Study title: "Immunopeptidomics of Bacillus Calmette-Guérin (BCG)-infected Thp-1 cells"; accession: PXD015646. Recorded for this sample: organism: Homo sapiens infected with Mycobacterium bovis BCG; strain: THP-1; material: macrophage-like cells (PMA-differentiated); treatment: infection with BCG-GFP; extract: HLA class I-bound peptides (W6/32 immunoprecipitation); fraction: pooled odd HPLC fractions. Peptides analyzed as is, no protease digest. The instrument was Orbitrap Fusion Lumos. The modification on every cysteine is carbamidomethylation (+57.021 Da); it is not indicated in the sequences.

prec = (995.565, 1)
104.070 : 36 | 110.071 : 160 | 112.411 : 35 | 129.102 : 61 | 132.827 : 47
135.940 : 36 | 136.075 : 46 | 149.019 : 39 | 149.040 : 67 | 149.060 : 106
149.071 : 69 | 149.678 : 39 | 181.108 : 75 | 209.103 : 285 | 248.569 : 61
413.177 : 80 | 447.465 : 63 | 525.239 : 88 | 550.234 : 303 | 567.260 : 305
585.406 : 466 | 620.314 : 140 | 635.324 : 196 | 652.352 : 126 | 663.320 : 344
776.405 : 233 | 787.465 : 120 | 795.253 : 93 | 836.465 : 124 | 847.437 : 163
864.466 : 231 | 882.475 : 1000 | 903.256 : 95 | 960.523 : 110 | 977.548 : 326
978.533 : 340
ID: HASDRIIAL
Estimated confidence: confident, 98%
Modified residues: none | Calculated monoisotopic mass: 994.5560 Da | Matched intensity: 57% | Backbone bonds with an ion: 4 of 8 | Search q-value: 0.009 | Protein match: Transketolase (TKT, P29401) | Precursor neutral mass: 994.558 Da | Order not shown by the fragments: H1-A2, S3-D4, I6-A8
Fragment ions: 585.406: y5, 787.465: y7, 209.103: b2, 567.260: b5, 864.466: b8, 550.234: b5-NH3, 663.320: b6-NH3, 776.405: b7-NH3, 847.437: b8-NH3, 181.108: a2, 836.465: a8, 977.548: prec-H2O, 978.533: prec-NH3, 110.071: Imm-H